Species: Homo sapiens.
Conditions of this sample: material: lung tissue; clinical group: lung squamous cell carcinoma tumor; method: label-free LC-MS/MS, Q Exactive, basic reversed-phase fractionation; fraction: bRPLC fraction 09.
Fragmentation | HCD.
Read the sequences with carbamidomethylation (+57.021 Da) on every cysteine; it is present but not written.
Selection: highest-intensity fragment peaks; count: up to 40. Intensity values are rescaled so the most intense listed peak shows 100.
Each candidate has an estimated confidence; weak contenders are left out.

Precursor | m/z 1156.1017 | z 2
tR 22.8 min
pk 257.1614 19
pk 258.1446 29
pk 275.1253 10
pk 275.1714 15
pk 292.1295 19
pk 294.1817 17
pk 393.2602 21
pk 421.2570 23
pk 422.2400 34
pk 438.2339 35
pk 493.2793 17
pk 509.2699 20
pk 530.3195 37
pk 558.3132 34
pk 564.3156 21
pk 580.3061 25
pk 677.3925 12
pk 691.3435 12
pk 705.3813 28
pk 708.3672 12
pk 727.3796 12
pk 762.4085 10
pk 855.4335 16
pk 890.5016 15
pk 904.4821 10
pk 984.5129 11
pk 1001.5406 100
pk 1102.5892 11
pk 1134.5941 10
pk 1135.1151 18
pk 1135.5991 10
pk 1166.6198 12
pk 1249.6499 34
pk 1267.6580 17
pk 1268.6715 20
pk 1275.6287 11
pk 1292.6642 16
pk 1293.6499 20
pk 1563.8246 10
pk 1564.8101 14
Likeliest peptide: VLAHHFGK(carb)EFTPPVQAAYQK
Probability correct: 60%
Other possibilities: (carb)-VLAHHFGKEFTPPVQAAYQK (40%)
From protein: Hemoglobin subunit beta (HBB, P68871) | Location: 114-133 | Protein's organism: Homo sapiens | Observed mass: 2310.189 Da
Fragment ions for the leading candidate:
pk 257.1614 19 = y2-18
pk 258.1446 29 = y2-17
pk 275.1253 10 = internal HH
pk 275.1714 15 = y2
pk 292.1295 19 = internal YQ
pk 294.1817 17 = internal PPV
pk 393.2602 21 = a4
pk 421.2570 23 = b4
pk 422.2400 34 = internal PPVQ
pk 438.2339 35 = y3
pk 493.2793 17 = internal PPVQA
pk 509.2699 20 = y4
pk 530.3195 37 = a5
pk 558.3132 34 = b5
pk 564.3156 21 = internal PPVQAA
pk 580.3061 25 = y5
pk 677.3925 12 = unassigned
pk 691.3435 12 = y6-17
pk 705.3813 28 = b6
pk 708.3672 12 = y6
pk 727.3796 12 = unassigned
pk 762.4085 10 = b7
pk 855.4335 16 = unassigned
pk 890.5016 15 = unassigned
pk 904.4821 10 = y8
pk 984.5129 11 = y9-17
pk 1001.5406 100 = y9
pk 1102.5892 11 = y10
pk 1134.5941 10 = unassigned
pk 1135.1151 18 = unassigned
pk 1135.5991 10 = unassigned
pk 1166.6198 12 = unassigned
pk 1249.6499 34 = y11
pk 1267.6580 17 = unassigned
pk 1268.6715 20 = unassigned
pk 1275.6287 11 = unassigned
pk 1292.6642 16 = b11-18
pk 1293.6499 20 = b11-17
pk 1563.8246 10 = unassigned
pk 1564.8101 14 = unassigned